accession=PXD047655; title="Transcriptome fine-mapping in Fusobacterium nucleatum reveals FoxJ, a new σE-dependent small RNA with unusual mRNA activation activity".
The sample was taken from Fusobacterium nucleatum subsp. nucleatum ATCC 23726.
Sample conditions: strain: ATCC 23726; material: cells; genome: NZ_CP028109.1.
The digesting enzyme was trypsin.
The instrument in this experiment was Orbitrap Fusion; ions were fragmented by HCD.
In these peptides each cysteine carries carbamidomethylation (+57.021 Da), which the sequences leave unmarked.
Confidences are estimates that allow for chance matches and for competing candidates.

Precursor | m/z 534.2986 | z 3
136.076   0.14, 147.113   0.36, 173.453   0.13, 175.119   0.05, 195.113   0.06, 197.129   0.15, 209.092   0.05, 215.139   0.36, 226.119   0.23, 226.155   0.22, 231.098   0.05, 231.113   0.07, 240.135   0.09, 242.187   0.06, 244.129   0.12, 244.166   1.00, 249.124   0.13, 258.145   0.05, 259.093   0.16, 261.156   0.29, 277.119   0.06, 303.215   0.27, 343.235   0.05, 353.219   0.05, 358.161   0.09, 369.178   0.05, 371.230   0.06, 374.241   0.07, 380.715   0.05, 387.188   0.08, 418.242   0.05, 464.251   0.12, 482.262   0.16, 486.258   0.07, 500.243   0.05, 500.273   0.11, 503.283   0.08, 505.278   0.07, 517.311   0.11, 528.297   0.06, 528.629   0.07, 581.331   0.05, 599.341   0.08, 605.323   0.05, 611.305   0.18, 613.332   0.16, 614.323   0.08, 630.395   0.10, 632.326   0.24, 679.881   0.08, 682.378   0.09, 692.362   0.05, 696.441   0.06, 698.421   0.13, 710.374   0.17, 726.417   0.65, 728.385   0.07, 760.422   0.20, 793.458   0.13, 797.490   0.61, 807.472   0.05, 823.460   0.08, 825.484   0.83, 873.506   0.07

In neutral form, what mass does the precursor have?
1599.874 Da, i.e. (m/z − 1.00728) × 3.

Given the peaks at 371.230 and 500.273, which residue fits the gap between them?
A residue mass of 129.043, that of glutamate (E), matches the observed gap of 129.043.

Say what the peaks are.
147.11 = y1, 261.16 = y2, 374.24 = y3, 503.28 = y4, 632.33 = y5, 760.42 = y6, 380.72 = y6²⁺, 873.51 = y7, 679.88 = y11²⁺, 371.23 = b3, 500.27 = b4, 728.39 = b6, 614.32 = b10²⁺, 244.13 = y2-NH3, 486.26 = y4-NH3, 353.22 = b3-H2O, 482.26 = b4-H2O, 611.31 = b5-H2O, 710.37 = b6-H2O, 823.46 = b7-H2O, 605.32 = b10-H2O²⁺, 215.14 = a2, 343.24 = a3, 528.30 = prec-H2O³⁺, 358.16 = internal EEV, 369.18 = internal KEE-H2O, 387.19 = internal KEE, 528.63 = prec-H2O³⁺+i

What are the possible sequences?
EIKEEVLKEEINK, very strong, 99%
Probably co-isolated: EFYIVDKR, 2+, precursor 535.29. Ions: 175.12 = y1, 277.12 = b2, 303.22 = y2, 418.24 = y3, 517.31 = y4, 630.40 = y5, 793.46 = y6